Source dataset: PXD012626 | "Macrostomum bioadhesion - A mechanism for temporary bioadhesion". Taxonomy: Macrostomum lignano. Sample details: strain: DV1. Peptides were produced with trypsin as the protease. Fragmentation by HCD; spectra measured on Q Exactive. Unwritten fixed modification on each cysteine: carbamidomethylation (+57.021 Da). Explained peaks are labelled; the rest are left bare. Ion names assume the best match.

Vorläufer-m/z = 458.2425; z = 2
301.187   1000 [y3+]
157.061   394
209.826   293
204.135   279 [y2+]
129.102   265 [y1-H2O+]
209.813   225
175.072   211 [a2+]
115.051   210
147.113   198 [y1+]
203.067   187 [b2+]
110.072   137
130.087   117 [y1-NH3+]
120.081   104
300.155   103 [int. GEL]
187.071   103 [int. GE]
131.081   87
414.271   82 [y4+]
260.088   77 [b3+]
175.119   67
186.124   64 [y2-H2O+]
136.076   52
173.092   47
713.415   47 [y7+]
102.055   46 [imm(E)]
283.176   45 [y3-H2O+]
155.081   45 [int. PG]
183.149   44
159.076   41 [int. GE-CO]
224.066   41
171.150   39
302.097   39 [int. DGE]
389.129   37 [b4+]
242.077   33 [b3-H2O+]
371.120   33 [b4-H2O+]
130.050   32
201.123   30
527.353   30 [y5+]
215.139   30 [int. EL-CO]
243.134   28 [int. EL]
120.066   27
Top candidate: SDGELLPGK
Confidence: 0.99
PTMs: none
Precursor mass error: -0.5 ppm
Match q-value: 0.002
Protein match: Uncharacterized protein (BOX15_Mlig020479g1, A0A267ETW0)
Residues: 44-52
Taxon: Macrostomum lignano
Cleavage: one end was not made by the enzyme